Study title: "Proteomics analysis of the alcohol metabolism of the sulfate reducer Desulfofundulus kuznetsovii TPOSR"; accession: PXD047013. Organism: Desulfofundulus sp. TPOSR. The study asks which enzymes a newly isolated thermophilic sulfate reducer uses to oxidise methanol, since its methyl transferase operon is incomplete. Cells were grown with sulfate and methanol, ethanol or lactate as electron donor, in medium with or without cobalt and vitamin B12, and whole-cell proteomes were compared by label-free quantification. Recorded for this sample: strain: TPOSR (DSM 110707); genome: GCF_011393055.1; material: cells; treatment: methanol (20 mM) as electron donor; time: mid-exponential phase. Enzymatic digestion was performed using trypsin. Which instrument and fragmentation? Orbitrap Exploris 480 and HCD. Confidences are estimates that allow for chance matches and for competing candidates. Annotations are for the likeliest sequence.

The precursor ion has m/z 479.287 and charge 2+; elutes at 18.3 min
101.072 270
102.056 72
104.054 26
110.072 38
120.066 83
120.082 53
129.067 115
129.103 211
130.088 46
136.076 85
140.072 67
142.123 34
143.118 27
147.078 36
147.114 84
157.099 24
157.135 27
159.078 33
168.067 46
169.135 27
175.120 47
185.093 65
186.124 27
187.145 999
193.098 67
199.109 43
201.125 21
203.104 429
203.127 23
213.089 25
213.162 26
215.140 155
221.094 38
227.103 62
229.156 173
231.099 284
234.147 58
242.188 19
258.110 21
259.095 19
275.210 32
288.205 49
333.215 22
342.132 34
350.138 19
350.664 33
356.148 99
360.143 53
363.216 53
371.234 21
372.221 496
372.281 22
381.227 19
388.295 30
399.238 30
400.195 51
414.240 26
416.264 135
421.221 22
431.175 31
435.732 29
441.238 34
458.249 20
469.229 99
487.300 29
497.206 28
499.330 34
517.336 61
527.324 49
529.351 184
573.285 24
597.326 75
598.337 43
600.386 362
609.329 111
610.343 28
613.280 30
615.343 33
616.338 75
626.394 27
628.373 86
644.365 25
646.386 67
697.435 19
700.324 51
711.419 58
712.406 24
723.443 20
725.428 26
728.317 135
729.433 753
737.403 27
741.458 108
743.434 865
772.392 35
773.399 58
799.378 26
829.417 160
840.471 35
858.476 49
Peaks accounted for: {"a2": 187.145, "y6": 743.434, "y6++": 372.221, "y1-H2O": 129.103, "b2": 215.140, "internal PEE": 356.148, "internal IPEE": 469.229, "y5-H2O": 628.373, "y1": 147.114, "internal PEELK": 597.326, "Imm-E": 102.056, "y5": 646.386, "y4": 517.336, "y6-H2O++": 363.216, "y1-NH3": 130.088, "b4": 441.238, "y4-H2O": 499.330, "y2": 275.210, "y3": 388.295, "y6-H2O": 725.428, "internal ELK": 371.234}
ID: TIPEELKK
P(correct): 99%
Other contenders: none in contention
Modifications: none | Bonds covered: 6 of 7 | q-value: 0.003 | Precursor neutral mass: 956.559 Da | Termini: one end was not made by the enzyme | Order not fixed by the main ion series: T1-I2